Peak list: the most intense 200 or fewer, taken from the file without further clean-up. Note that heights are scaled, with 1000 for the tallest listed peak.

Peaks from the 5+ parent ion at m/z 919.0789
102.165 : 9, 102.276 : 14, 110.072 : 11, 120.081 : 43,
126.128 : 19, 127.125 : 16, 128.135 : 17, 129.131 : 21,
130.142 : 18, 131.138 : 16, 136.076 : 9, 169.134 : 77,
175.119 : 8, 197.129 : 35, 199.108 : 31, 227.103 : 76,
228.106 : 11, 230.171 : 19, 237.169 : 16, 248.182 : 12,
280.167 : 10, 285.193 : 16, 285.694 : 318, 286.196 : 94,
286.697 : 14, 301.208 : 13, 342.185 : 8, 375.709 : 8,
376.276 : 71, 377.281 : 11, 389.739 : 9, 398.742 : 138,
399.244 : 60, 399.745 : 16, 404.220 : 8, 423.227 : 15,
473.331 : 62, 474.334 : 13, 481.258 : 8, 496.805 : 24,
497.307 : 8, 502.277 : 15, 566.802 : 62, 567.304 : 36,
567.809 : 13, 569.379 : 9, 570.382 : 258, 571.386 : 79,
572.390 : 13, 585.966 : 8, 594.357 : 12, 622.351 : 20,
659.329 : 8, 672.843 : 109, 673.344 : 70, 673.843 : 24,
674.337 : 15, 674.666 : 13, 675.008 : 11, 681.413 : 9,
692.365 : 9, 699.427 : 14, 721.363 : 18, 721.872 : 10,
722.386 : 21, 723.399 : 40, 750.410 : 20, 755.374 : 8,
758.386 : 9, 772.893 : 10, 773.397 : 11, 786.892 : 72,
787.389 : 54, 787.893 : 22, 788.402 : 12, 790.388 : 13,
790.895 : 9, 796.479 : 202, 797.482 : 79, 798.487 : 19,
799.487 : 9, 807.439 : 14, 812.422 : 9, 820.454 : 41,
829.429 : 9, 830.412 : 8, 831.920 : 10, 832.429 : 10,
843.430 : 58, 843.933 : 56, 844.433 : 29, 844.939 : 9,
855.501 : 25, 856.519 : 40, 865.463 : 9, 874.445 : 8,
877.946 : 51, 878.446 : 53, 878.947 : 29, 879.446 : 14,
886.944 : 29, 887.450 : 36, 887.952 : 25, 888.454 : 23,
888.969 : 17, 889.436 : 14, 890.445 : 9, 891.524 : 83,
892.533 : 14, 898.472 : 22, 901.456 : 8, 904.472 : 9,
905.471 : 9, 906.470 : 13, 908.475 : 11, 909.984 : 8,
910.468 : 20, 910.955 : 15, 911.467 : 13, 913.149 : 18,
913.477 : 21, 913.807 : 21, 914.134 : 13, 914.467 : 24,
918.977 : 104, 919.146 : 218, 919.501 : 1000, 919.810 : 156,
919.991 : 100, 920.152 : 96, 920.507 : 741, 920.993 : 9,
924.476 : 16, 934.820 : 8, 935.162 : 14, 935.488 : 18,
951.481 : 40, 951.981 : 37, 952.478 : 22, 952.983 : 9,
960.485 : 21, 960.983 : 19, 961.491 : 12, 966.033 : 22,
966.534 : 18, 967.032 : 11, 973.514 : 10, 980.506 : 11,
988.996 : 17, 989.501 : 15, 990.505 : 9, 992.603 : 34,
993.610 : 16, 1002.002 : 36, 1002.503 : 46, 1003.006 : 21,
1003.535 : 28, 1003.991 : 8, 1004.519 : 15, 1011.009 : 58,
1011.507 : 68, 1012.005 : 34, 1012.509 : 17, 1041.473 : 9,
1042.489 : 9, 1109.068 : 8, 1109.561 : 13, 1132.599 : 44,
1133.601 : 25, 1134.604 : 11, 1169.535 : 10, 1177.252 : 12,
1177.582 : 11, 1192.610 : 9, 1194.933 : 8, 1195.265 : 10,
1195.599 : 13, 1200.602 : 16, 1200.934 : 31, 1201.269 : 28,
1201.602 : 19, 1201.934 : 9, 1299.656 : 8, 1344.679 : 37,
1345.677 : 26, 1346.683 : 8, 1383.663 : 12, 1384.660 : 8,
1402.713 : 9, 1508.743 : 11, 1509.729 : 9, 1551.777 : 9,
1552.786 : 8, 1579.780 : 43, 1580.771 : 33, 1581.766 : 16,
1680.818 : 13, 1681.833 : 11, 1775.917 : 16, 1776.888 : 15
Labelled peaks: y1 +K(tmt) 376.276, y2 +P 473.331, y2^2 237.169, y3 +P 570.382, y3^2 285.694, y4 +E 699.427, y5 +P 796.479, y5^2 398.742, y7 +PV 992.603, y7^2 496.805, y17^2 973.514, b1 +(tmt)-A 301.208, b4 +PSH 622.351, b5 +Q 750.410, b5^2 375.709, b6 +G 807.439, b6^2 404.220, b8^2 +PV 502.277, b9 +E 1132.599, b9^2 566.802, b11 +PD 1344.679, b11^2 672.843, b12^2 +P 721.363, b13^2 +M 786.892, b14^2 +L 843.430, b15^2 +S 886.944, b16^2 +F 960.485, b17^2 +T 1011.009, b19^2 +PV 1109.068, b24^3 934.820, b33^3 1200.602, y4-H2O 681.413, y5-H2O^2 389.739, b7-NH3 887.450, b15-H2O^2 877.946, b16-H2O^2 951.481, b17-H2O^2 1002.002, a4 594.357, PV-CO internal 169.134, PV internal 197.129, TP internal 199.108, EP internal 227.103, PML internal 342.185, PVEP internal 423.227, H immonium 110.072, F immonium 120.081, whole tag 230.171, reporter ion 126.128, reporter ion 127.125, reporter ion 128.135, reporter ion 129.131, reporter ion 130.142, reporter ion 131.138, EP internal 13C 228.106, y3^2 13C 286.196, y3^2 13C2 286.697, y1 13C 377.281, y5^2 13C 399.244, y5^2 13C2 399.745, y2 13C 474.334, y7^2 13C 497.307, b9^2 13C 567.304, b9^2 13C2 567.809, y3 13C 571.386, y3 13C2 572.390, b11^2 13C 673.344, b11^2 13C2 673.843, b12^2 13C 721.872, b13^2 13C 787.389, b13^2 13C2 787.893, b13^2 13C3 788.402, y5 13C 797.482, y5 13C2 798.487, y5 13C3 799.487, b14^2 13C 843.933, b14^2 13C2 844.433, b14^2 13C3 844.939, b15-H2O^2 13C 878.446, b15-H2O^2 13C2 878.947, b15-H2O^2 13C3 879.446, b7-NH3 13C 888.454, b24^3 13C 935.162, b24^3 13C2 935.488, b16-H2O^2 13C 951.981, b16-H2O^2 13C2 952.478, b16-H2O^2 13C3 952.983, b16^2 13C 960.983, b16^2 13C2 961.491, y7 13C 993.610, b17-H2O^2 13C 1002.503, b17-H2O^2 13C2 1003.006, b17^2 13C 1011.507, b17^2 13C2 1012.005, b17^2 13C3 1012.509, b19^2 13C 1109.561, b9 13C 1133.601, b9 13C2 1134.604, b33^3 13C 1200.934, b33^3 13C2 1201.269, b33^3 13C3 1201.602, b11 13C 1345.677, b11 13C2 1346.683
ID: (tmt)-APSHQGPVEPDPMLSFTPVTLQSRPEPSSGDGAPVPEPPK(tmt), probability 99%
PTMs: a TMT 6/10/11-plex tag on the N-terminus and a TMT 6/10/11-plex tag on K40
Formula: C198[13C]8H322N50[15N]2O64S
Matched intensity: 50%
Bond coverage: 22 of 39
Protein match: Reticulon (Rtn1, M0R608)
Protein's organism: Rattus norvegicus
Measured neutral mass: 4590.358 Da
Residues the ladder does not order: P2-H4, P7-V8, P10-D11, P18-V19, T20-S23, P25-A33, P34-V35

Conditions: Species sampled: Rattus norvegicus. Sample conditions: material: adenohypophysis; multiplexed conditions: negative control and GnRH (gonadorelin) treated. Protease used: trypsin. Mass spectrometer: Q Exactive HF. Fragmentation method: HCD.